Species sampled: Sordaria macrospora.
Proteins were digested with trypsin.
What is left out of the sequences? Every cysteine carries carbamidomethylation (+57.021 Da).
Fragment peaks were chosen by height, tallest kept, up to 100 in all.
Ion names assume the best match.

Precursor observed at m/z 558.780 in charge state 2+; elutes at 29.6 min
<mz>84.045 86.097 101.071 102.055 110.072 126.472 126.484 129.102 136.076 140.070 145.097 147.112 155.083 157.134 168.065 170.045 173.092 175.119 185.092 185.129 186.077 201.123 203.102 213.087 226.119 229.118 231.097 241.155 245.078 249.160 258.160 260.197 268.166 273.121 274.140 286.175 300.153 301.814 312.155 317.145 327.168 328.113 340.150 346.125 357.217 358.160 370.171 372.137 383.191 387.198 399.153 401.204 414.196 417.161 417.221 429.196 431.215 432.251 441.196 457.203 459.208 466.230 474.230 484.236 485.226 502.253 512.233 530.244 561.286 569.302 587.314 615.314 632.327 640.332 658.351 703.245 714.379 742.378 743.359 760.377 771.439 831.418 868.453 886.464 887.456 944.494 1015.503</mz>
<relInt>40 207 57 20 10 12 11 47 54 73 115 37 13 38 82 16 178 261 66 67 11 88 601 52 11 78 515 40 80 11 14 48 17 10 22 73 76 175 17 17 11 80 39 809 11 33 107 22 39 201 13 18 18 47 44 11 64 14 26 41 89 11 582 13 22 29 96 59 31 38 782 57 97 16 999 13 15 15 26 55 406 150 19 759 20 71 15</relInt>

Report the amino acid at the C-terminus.
Residue: arginine (R).

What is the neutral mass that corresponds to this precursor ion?
The value is 1115.545 Da, the product of (m/z − 1.00728) and 2.

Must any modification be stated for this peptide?
Nope.

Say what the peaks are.
175.119: y1
387.198: y3
474.230: y4
587.314: y5
658.351: y6
771.439: y7
886.464: y8
1015.503: y9
231.097: b2
346.125: b3
459.208: b4
530.244: b5
273.121: y2-NH3
370.171: y3-NH3
457.203: y4-NH3
569.302: y5-H2O
868.453: y8-H2O
213.087: b2-H2O
328.113: b3-H2O
441.196: b4-H2O
512.233: b5-H2O
203.102: a2
431.215: a4
502.253: a5
157.134: LA-CO internal
185.092: SP internal
185.129: LA internal
201.123: LS internal
229.118: DL internal
245.078: ED internal
300.153: DLA internal
340.150: EDL-H2O internal
358.160: EDL internal
429.196: EDLA internal
84.045: imm E-H2O
86.097: imm L/I
102.055: imm E

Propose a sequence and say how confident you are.
1. TEDLALSPDR - almost certain, 99%

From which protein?
CTLH domain-containing protein (SMACR_04484, A0A8S9A2Z3), residues 613 to 622.

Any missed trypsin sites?
None were missed.